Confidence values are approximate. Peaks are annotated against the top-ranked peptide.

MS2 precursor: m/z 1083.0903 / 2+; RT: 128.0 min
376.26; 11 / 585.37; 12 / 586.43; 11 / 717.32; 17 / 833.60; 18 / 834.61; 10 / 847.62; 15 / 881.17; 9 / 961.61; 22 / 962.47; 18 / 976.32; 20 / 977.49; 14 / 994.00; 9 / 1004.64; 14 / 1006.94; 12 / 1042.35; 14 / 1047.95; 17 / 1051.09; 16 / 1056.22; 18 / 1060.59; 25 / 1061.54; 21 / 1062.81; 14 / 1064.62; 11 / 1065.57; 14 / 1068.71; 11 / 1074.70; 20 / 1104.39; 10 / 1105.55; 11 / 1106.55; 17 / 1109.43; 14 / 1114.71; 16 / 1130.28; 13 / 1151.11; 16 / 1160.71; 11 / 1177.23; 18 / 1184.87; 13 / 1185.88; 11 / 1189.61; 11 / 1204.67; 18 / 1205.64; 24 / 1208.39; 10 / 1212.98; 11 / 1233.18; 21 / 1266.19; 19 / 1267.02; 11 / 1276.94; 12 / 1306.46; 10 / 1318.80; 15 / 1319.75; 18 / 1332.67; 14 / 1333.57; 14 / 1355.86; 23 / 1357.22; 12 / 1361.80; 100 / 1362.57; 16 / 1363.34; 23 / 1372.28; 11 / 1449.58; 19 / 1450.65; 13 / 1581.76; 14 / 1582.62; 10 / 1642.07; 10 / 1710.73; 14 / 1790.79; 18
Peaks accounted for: 376.26 y1 | 833.60 y5 | 961.61 y6 | 1060.59 y7 | 1189.61 y8 | 1318.80 y9 | 1449.58 y10 | 585.37 b3 | 847.62 b5 | 976.32 b6 | 1105.55 b7 | 1204.67 b8 | 1332.67 b9 | 834.61 y5 iso1 | 977.49 b6 iso1 | 1061.54 y7 iso1 | 1333.57 b9 iso1 | 1450.65 y10 iso1
Assignment: [TMT6plex]-LLEMMEEVQSLQEK[TMT6plex]
Chance of being right: 0.99
Runners-up: none
Monoisotopic mass: 2164.1525 Da | Precursor error: +6.2 ppm | Share of listed intensity explained: 27% | Cleavages seen: 8 of 13 | Source protein: Myotubularin-related protein 12 (Mtmr12, Q80TA6) | Organism: Mus musculus

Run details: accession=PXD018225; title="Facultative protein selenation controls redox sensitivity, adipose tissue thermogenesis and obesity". The sample analysed here came from Mus musculus. Protease: trypsin. Instrument and fragmentation method: LTQ Orbitrap Velos, CID. Low-resolution MS/MS; allow 0.5 m/z on fragment masses.